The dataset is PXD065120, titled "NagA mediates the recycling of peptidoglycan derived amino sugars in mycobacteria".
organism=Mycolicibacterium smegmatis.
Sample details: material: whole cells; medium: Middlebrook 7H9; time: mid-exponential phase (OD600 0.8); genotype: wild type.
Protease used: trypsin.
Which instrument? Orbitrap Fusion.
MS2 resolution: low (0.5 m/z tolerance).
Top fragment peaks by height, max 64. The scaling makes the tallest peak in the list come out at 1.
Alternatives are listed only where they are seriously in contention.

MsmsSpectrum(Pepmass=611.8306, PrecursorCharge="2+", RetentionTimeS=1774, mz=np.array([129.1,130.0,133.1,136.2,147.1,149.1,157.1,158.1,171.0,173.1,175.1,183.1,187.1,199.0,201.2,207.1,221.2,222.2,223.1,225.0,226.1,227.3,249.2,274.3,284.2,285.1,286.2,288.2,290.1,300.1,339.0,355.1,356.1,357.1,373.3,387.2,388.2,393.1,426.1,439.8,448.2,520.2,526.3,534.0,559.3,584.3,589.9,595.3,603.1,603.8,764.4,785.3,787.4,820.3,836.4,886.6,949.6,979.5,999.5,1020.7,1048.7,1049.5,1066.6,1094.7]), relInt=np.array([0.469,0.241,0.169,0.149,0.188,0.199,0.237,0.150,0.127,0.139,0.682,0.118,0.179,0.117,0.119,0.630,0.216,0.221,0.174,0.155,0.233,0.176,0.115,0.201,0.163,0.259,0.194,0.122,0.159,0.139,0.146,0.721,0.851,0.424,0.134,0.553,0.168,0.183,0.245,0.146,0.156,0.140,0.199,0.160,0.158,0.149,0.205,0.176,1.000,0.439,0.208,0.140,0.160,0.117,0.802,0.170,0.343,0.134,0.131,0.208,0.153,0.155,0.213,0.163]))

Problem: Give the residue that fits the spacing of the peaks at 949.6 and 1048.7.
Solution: The separation is 99.1, consistent with valine (V) at residue mass 99.1.

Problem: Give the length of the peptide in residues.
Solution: Number of residues: 11.

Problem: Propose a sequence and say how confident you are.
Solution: RSTVYGGDLVR
Conf.: 0.99

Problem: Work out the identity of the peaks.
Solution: a1 129.1 | Y immonium 136.2 | y1 175.1 | b2-H2O 226.1 | y2 274.3 | y3 387.2 | y3 13C 388.2 | y8 2+ 439.8 | y10 2+ 534.0 | y5 559.3 | p-H2O 2+ 603.1 | p-NH3 2+ 603.8 | b8 836.4 | b9 949.6 | y9 979.5 | b10 1048.7 | y10 1066.6

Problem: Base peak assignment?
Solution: m/z 603.1 is due to p-H2O 2+, that is, the whole peptide after loss of water.

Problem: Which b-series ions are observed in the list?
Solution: b8, b9 and b10.